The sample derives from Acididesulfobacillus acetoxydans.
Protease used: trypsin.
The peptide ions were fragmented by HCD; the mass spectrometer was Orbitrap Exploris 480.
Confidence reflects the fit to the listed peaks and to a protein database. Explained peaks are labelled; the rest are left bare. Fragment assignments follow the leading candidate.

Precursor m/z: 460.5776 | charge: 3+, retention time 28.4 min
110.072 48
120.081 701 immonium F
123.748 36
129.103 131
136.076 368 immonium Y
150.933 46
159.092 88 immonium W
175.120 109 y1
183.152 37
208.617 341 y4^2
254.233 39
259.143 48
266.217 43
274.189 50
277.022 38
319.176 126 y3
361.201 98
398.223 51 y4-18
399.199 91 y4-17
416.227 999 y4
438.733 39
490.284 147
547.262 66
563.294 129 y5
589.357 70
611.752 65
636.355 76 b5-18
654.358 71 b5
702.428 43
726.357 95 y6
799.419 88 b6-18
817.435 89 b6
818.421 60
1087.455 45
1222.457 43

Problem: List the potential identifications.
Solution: EKWPLYFPGSR
Posterior probability: 0.99

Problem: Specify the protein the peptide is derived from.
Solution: C-terminal-processing peptidase S41A (DEACI_0225, A0A8S0W684), residues 526 to 536.